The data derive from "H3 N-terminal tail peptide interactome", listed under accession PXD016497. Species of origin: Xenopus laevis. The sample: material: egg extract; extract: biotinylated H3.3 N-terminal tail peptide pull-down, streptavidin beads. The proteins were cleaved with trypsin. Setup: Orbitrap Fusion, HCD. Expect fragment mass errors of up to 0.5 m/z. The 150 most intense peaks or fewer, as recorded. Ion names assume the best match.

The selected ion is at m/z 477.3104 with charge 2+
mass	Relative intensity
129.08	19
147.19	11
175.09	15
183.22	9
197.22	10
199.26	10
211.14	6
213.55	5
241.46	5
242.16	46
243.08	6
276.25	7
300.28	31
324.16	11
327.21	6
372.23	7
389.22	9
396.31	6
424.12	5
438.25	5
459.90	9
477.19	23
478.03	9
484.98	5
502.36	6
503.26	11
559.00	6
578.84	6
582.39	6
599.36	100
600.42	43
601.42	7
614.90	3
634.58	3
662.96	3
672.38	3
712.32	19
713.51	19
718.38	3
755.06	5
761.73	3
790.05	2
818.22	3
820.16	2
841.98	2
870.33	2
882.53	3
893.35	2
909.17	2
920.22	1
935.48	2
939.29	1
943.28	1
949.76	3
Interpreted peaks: b2 129.08, y1 175.09, b3 242.16, y2 276.25, y5^2+ 300.28, a4 327.21, y3-NH3 372.23, y3 389.22, y4 502.36, y5-NH3 582.39, y5 599.36, y5 isotope 600.42, y6 712.32, y8 882.53
Possible peptides: {"AGILPLLTR": "99%"}
Molecular formula: C44H80N12O11; Error: -0.7 ppm; Matched intensity: 57%; Cleavages seen: 8 of 8; Protein's organism: Xenopus laevis; Observed mass: 952.606 Da